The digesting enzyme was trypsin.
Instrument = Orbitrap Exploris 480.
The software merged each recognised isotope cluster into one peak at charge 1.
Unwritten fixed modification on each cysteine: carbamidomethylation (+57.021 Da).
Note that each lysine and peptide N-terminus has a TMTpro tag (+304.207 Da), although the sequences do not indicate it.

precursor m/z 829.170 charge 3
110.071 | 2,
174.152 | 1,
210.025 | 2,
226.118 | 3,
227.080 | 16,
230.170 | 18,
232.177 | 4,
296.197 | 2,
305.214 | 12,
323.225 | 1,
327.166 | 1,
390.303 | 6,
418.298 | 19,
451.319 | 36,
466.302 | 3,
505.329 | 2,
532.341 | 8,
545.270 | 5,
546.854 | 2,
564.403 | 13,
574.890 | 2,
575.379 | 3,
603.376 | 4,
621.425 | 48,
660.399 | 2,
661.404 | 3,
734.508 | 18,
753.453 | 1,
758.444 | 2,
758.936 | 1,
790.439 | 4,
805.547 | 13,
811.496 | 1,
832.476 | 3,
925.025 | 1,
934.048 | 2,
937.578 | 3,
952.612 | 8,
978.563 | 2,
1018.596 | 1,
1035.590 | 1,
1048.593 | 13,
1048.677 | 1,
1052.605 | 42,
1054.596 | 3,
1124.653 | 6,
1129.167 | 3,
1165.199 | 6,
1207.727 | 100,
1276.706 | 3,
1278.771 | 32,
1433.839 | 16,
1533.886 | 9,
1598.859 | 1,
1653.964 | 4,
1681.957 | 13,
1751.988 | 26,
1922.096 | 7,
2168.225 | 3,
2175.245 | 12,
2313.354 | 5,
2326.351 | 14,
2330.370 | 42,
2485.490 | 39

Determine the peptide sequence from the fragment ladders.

Neutral precursor mass: 2484.488 Da, from m/z 829.170 at charge 3+.

y ladder from the C-terminus, baseline water + proton = 19.018:
y1 451.319: +432.301 = K(+304.21)
y2 564.403: +113.084 = L/I
y3 621.425: +57.022 = G
y4 734.508: +113.083 = L/I
y5 805.547: +71.039 = A
y6 952.612: +147.065 = F
y? 1278.771: +326.159 = residues left unassigned
Spacing between the final y ion and MH+: 1206.72 = residues left unassigned

Beginning at a proton (1.007), read the b ions from the N-terminus:
b1 418.298: +417.291 = L/I with the terminal +304.21
b2 532.341: +114.043 = N
b3 603.376: +71.035 = A
b4 660.399: +57.023 = G
b6 1207.727: +547.328 = a gap consistent with D + K(+304.21)
b? 1533.886: +326.159 = residues left unassigned
b? 1751.988: +218.102 = a gap consistent with A + F
b? 1922.096: +170.108 = a gap consistent with A + V, or G + L/I
Last b -> MH+ - H2O (whole peptide): 545.39 = a gap consistent with K(+304.21) + L/I

These singly charged ions give only part of the sequence: LNAG[gap 547.328][gap 326.159]FALGLK. L is written for L/I.

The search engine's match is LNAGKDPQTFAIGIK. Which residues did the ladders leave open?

- K(+304.21)D: calculated 547.329, observed 547.328
- PQT: calculated 326.159, observed 326.159
Peptide mass: 2484.489 Da (calculated).

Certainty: very strong
Peaks accounted for: 226.118 = int. PQ; 305.214 = intact tag; 327.166 = int. PQT; 390.303 = a1; 418.298 = b1; 451.319 = y1; 532.341 = b2; 545.270 = int. PQTFA; 546.854 = b5++; 564.403 = y2; 575.379 = a3; 603.376 = b3; 621.425 = y3; 660.399 = b4; 734.508 = y4; 758.444 = b9-H2O++; 758.936 = b9-NH3++; 805.547 = y5; 952.612 = y6; 1207.727 = b6; 1278.771 = y9; 1533.886 = b9; 1751.988 = b11; 1922.096 = b13; 2485.490 = precursor